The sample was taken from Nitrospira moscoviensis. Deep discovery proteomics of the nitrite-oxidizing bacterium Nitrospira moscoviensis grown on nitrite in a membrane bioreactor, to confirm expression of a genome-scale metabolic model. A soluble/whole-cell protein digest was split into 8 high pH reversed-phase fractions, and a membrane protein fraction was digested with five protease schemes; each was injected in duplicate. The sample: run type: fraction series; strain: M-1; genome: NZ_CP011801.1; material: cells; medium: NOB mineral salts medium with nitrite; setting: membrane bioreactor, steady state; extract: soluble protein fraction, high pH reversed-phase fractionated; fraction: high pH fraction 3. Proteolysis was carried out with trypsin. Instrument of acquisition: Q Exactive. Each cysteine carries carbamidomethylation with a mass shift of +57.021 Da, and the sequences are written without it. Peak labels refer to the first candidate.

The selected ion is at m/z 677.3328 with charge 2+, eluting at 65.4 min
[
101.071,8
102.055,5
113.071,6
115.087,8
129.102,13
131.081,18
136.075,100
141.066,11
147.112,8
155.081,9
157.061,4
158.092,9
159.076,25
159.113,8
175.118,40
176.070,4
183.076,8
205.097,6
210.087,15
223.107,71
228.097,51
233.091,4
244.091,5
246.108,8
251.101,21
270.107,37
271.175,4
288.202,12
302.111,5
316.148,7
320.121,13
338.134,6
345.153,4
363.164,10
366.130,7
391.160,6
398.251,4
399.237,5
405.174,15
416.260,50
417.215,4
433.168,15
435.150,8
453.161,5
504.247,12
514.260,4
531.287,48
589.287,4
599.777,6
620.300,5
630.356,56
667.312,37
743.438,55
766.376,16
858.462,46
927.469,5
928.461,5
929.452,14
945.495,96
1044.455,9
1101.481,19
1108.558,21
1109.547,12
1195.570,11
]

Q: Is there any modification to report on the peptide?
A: The answer is no.

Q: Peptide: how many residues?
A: Its length is 12 residues.

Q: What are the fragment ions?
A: 175.118 = y1 | 288.202 = y2 | 416.260 = y3 | 531.287 = y4 | 630.356 = y5 | 743.438 = y6 | 858.462 = y7 | 945.495 = y8 | 1108.558 = y9 | 159.076 = b2 | 246.108 = b3 | 158.092 = y1-NH3 | 271.175 = y2-NH3 | 398.251 = y3-H2O | 399.237 = y3-NH3 | 514.260 = y4-NH3 | 928.461 = y8-NH3 | 589.287 = y10-H2O²⁺ | 141.066 = b2-H2O | 228.097 = b3-H2O | 391.160 = b4-H2O | 131.081 = a2 | 223.107 = internal-SY-CO | 233.091 = internal-SY-H2O | 244.091 = internal-DQ | 251.101 = internal-SY | 316.148 = internal-SDL | 320.121 = internal-SSY-H2O | 338.134 = internal-SSY | 366.130 = internal-YSD | 453.161 = internal-SYSD | 101.071 = imm(Q) | 136.075 = imm(Y)

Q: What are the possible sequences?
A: ASSYSDLVDQLR (prob. 0.99)

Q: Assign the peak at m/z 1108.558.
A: m/z 1108.558 is labelled y9, which refers to the last 9 residues (YSDLVDQLR), charge 1+.

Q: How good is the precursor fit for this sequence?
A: The deviation from the calculated m/z of 677.3359 is -4.5 ppm.

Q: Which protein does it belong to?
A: Putative ABC transporter, auxiliary component, ATP-dependent toluene efflux transporter (NITMOv2_0724, A0A0K2G898), residues 198 to 209.

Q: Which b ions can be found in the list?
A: b2 and b3.